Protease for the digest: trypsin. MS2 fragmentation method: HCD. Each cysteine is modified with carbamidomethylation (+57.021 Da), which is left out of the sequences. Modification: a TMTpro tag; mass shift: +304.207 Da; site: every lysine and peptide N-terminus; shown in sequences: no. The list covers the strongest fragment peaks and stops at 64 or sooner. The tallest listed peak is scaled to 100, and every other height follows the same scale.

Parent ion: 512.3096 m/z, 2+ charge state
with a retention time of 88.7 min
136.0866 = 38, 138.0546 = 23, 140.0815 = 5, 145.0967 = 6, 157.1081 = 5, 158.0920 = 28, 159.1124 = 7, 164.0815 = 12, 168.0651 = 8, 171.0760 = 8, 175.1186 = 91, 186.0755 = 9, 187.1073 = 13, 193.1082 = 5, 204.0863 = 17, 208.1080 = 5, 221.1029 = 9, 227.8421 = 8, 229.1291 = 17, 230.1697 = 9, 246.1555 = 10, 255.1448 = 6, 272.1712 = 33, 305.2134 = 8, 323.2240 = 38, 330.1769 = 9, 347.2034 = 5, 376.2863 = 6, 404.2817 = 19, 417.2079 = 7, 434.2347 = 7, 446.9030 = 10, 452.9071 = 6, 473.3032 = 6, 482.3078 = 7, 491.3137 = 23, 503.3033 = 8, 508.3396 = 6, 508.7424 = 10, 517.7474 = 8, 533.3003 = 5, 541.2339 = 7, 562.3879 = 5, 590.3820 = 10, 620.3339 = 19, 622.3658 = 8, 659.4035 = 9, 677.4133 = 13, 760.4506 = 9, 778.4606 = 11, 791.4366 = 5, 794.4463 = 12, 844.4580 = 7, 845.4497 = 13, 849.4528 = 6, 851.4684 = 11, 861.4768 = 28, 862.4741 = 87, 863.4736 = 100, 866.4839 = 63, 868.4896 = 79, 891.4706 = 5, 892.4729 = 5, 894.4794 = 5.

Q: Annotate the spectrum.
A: y1 +R 175.12, y2 +A 246.16, y3 +T 347.20, y4 +S 434.23, y5 +V 533.30, y6 +S 620.33, b1 +V 404.28, b2 +S 491.31, b3 +V 590.38, b4 +S 677.41, b5 +T 778.46, y1-H2O 157.11, y1-NH3 158.09, y2-NH3 229.13, y3-NH3 330.18, y4-NH3 417.21, b2-H2O 473.30, b4-H2O 659.40, b5-H2O 760.45, a1 376.29, a3 562.39, precursor-H2O++ 503.30, tag ion 305.21

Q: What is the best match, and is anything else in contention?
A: VSVSTAR
Posterior probability: 0.99